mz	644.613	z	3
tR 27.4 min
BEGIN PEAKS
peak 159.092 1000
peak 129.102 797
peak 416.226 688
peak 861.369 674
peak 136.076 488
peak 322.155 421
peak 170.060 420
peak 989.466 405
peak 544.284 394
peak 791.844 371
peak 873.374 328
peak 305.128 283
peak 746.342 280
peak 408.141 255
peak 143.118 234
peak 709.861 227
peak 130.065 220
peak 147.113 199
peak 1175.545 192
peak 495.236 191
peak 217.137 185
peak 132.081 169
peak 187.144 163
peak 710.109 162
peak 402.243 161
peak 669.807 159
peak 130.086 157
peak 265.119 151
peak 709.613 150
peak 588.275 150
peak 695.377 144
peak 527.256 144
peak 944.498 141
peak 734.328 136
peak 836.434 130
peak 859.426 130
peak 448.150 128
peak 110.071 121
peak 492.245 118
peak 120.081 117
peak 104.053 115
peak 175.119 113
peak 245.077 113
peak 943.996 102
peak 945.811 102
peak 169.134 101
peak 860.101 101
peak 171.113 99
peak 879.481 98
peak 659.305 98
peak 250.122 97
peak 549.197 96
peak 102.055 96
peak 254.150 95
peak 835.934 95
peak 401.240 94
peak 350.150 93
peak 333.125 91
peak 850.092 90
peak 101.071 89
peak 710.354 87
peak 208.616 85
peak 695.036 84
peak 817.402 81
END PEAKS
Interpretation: WYDEYWKDSDQPGSR
ID confidence: high
Not ruled out: none
Monoisotopic mass: 1930.8122 Da; Share of listed intensity explained: 52%; Bonds covered: 12 of 14; Protein: Tetratricopeptide TPR_2 repeat protein (Amuc_0544, B2UP12); Neutral mass: 1930.817 Da; Stretches of unproven order: P12-S14
Fragment ions: 101.07 is Imm-Q | 102.06 is Imm-E | 136.08 is Imm-Y | 159.09 is Imm-W | 175.12 is y1 | 208.62 is y4(2+) | 245.08 is internal-DE | 322.16 is a2 | 350.15 is b2 | 408.14 is internal-YDE | 416.23 is y4 | 495.24 is y9(2+) | 527.26 is y5-NH3 | 544.28 is y5 | 588.28 is y10(2+) | 659.31 is y6 | 669.81 is y11(2+) | 734.33 is y12(2+) | 746.34 is y7 | 791.84 is y13(2+) | 861.37 is y8 | 873.37 is y14(2+) | 989.47 is y9 | 1175.55 is y10

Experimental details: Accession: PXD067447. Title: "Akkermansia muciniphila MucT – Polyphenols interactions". The sample originates from Akkermansia muciniphila ATCC BAA-835. Recorded for this sample: strain: MucT (ATCC BAA-835); material: cells; medium: basal medium; treatment: vehicle control; time: 12 h. Digested with trypsin. Acquisition details: instrument Orbitrap Exploris 480, fragmentation HCD.